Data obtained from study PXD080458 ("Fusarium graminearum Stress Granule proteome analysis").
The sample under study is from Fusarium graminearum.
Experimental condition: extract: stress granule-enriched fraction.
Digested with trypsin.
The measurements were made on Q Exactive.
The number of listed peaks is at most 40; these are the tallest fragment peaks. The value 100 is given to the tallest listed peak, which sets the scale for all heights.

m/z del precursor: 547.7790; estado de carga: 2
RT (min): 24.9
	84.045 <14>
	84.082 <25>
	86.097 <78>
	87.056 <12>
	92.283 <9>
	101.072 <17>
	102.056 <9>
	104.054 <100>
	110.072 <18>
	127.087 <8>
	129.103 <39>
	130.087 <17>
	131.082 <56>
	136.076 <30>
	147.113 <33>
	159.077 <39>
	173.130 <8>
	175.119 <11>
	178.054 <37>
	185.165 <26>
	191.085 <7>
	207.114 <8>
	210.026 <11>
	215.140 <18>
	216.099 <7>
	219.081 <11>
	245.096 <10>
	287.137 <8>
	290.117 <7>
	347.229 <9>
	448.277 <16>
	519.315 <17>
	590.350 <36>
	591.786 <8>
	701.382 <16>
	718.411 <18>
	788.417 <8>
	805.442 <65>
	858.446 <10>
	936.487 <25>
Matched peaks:
- 84.045: imm(Q-NH3)
- 84.082: imm(K-NH3)
- 86.097: imm(L/I)
- 101.072: imm(Q)
- 104.054: imm(M)
- 129.103: y1-H2O
- 130.087: y1-NH3
- 131.082: a2
- 147.113: y1
- 159.077: b2
- 191.085: MS-CO internal
- 216.099: SQ internal
- 219.081: MS internal
- 287.137: SQA internal
- 290.117: b3
- 347.229: y3
- 448.277: y4
- 519.315: y5
- 590.350: y6
- 701.382: y7-NH3
- 718.411: y7
- 788.417: y8-NH3
- 805.442: y8
- 936.487: y9
Proposed peptides:
* SAMSQAATSIK | 0.99
Calculated monoisotopic mass: 1093.5438 Da
Cleavages seen: 8 of 10